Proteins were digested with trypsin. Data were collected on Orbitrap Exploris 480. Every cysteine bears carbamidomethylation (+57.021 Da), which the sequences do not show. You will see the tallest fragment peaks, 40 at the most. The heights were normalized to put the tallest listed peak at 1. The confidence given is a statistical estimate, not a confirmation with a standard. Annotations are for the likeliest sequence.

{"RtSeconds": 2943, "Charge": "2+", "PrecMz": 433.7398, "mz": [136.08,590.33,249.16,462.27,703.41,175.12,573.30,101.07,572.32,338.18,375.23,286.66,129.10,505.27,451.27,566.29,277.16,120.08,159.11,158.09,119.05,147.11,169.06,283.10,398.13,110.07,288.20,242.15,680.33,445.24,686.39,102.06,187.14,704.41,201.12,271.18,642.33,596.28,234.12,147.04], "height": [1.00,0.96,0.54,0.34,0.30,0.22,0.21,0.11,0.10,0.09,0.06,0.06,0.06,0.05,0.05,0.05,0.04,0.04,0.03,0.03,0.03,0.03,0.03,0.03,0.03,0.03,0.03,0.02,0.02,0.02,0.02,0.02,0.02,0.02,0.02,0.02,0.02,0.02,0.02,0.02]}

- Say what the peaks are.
  immonium Y at 136.08, y5 at 590.33, a2 at 249.16, y4 at 462.27, y6 at 703.41, y1 at 175.12, y5-NH3 at 573.30, immonium Q at 101.07, y5-H2O at 572.32, y3 at 375.23, y5-H2O++ at 286.66, b2 at 277.16, y1-NH3 at 158.09, y2 at 288.20, internal LQ at 242.15, y4-NH3 at 445.24, y6-NH3 at 686.39, internal SI at 201.12, y2-NH3 at 271.18

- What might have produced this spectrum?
  YLQSSIR
Certainty: high, 99%

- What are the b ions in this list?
  b2.